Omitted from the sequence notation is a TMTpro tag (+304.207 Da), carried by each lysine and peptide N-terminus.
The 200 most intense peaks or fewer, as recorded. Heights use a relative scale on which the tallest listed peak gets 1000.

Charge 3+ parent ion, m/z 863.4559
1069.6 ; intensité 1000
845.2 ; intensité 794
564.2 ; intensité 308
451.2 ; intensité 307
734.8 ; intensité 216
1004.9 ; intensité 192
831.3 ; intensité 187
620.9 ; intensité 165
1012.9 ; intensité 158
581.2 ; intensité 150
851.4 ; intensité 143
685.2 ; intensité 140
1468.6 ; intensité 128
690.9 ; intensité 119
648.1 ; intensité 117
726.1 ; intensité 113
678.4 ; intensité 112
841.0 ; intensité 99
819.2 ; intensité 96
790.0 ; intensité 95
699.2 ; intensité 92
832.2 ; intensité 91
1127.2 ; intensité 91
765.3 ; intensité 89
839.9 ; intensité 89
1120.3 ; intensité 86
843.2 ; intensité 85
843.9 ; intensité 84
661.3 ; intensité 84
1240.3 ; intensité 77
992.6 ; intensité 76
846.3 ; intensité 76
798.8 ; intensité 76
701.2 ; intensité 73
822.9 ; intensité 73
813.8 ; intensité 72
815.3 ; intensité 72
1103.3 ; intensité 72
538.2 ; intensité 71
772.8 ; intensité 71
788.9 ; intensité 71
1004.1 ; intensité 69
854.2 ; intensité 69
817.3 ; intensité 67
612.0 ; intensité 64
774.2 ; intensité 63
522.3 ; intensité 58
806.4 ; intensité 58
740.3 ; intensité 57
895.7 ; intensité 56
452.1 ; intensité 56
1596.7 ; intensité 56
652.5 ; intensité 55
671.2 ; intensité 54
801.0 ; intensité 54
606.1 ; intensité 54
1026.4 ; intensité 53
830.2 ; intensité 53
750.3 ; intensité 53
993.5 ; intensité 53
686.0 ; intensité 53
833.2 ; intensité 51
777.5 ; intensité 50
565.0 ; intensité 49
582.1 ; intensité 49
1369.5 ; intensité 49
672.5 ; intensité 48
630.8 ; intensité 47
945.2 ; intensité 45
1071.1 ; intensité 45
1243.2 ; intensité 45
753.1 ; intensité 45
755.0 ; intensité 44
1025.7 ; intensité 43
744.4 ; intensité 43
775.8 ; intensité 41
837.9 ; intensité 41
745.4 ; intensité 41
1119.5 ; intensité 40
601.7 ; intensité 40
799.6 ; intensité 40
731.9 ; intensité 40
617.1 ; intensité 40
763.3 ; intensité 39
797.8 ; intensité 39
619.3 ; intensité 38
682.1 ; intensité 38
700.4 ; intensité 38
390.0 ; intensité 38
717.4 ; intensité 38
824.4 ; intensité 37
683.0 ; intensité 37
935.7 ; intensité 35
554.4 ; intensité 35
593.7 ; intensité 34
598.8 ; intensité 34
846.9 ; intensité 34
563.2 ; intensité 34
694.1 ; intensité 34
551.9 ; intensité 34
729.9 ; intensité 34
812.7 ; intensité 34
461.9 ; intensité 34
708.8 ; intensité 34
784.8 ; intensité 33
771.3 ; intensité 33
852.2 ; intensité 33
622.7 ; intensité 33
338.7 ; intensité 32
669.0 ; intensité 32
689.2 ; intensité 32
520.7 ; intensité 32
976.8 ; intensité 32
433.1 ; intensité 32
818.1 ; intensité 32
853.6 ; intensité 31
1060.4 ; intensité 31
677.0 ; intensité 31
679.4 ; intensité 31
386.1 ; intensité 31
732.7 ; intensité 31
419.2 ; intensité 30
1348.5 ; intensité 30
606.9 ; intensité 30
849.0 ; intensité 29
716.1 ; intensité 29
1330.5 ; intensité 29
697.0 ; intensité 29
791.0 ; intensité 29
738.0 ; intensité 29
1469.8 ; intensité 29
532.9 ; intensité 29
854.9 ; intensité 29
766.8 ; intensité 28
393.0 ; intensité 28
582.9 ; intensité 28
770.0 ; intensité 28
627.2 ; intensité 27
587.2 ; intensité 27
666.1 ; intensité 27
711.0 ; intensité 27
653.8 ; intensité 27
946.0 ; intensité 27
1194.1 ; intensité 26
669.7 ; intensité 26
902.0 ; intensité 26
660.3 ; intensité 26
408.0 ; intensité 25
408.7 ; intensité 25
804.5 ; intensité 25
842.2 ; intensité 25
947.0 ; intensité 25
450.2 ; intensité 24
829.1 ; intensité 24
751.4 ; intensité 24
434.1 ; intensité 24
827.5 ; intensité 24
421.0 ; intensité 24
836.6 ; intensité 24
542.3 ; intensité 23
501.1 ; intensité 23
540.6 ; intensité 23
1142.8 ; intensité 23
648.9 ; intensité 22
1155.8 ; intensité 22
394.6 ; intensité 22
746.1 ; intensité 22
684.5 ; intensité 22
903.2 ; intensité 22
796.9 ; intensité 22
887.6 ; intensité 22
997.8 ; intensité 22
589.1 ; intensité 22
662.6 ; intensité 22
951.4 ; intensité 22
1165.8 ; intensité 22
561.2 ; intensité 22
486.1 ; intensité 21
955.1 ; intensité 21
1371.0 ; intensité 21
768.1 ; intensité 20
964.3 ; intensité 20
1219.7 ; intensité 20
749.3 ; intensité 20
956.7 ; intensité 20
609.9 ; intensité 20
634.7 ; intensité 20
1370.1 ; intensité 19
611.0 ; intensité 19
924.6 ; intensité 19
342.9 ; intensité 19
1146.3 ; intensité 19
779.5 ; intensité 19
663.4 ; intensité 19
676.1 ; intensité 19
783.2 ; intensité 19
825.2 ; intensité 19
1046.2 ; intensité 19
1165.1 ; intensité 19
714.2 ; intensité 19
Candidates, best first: {"FEPSSQM(+15.99)IEVQEGQNLK": 0.99}
Modified residues: oxidation on M7
Explained intensity: 38%
Bond coverage: 10 of 16
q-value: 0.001
Identified fragments:
mz,ion
451.2,y1
564.2,y2
678.4,y3
806.4,y4
1120.3,y7
1348.5,y9
1004.9,y15^2
581.2,b2
765.3,b4
620.9,b8^2
1369.5,b9
685.2,b9^2
1468.6,b10
734.8,b10^2
1596.7,b11
1012.9,b15^2
1069.6,b16^2
661.3,y3-NH3
845.2,y5-H2O
790.0,b11-H2O^2
565.0,y2 13C
582.1,b2 13C
679.4,y3 13C
846.3,y5-H2O 13C

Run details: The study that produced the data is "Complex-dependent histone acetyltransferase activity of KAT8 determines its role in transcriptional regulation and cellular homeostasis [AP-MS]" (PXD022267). Species: Homo sapiens. Anti-FLAG M2 immunoprecipitation from THP-1 lysates, on-bead LysC/trypsin digestion, TMTpro 16-plex labelling, high-pH reversed-phase fractionation into superfractions; nanoAcquity UPLC, 50 cm EasySpray column, Orbitrap Fusion Lumos SPS-MS3. Sample details: strain: THP-1; material: cells, anti-FLAG immunoprecipitate; treatment: anti-FLAG pull-down; mixed bait: parental, FLAG-KANSL2, FLAG-KANSL3, FLAG-KAT8. Enzyme: trypsin. How were the spectra acquired? On Orbitrap Fusion Lumos, using CID. The fragment scans are low resolution (about ±0.5 m/z).